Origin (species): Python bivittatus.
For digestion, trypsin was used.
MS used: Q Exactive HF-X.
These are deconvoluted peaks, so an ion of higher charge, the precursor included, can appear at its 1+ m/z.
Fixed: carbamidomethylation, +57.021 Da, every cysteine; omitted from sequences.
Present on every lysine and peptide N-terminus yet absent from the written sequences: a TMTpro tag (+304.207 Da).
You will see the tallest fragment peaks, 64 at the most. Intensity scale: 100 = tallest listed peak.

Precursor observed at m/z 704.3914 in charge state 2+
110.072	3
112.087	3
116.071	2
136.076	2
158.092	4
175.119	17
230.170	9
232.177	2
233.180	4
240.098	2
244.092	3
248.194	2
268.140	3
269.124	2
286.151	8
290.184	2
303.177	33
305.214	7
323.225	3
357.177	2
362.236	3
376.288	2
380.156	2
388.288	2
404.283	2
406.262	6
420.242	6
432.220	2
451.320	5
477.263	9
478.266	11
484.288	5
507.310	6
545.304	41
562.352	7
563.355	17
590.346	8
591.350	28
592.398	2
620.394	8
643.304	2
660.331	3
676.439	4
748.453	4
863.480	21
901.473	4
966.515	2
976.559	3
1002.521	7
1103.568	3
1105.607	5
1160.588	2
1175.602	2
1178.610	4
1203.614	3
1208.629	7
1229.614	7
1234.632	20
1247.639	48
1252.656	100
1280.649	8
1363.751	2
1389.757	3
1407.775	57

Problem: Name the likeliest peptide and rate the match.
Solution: TTLQDLEQR [0.99]

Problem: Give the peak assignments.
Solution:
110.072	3 ?
112.087	3 R-NH3 immonium
116.071	2 ?
136.076	2 ?
158.092	4 y1-NH3
175.119	17 y1
230.170	9 ?
232.177	2 ?
233.180	4 ?
240.098	2 ?
244.092	3 ?
248.194	2 ?
268.140	3 ?
269.124	2 ?
286.151	8 y2-NH3
290.184	2 ?
303.177	33 y2
305.214	7 tag ion
323.225	3 ?
357.177	2 int LQD
362.236	3 ?
376.288	2 ?
380.156	2 ?
388.288	2 ?
404.283	2 ?
406.262	6 b1
420.242	6 ?
432.220	2 y3
451.320	5 ?
477.263	9 ?
478.266	11 ?
484.288	5 ?
507.310	6 b2
545.304	41 y4
562.352	7 ?
563.355	17 ?
590.346	8 ?
591.350	28 ?
592.398	2 a3
620.394	8 b3
643.304	2 y5-NH3
660.331	3 y5
676.439	4 ?
748.453	4 b4
863.480	21 b5
901.473	4 y7
966.515	2 ?
976.559	3 b6
1002.521	7 y8
1103.568	3 ?
1105.607	5 b7
1160.588	2 ?
1175.602	2 ?
1178.610	4 ?
1203.614	3 ?
1208.629	7 ?
1229.614	7 ?
1234.632	20 ?
1247.639	48 ?
1252.656	100 ?
1280.649	8 ?
1363.751	2 ?
1389.757	3 ?
1407.775	57 precursor

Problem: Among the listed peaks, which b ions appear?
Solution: b1, b2, b3, b4, b5, b6 and b7.

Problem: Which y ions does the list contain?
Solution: y1, y2, y3, y4, y5, y7 and y8.

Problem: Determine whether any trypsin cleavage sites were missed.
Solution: No missed cleavages.

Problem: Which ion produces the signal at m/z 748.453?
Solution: Identity of m/z 748.453: b4 - the first 4 residues (TTLQ), charge 1+.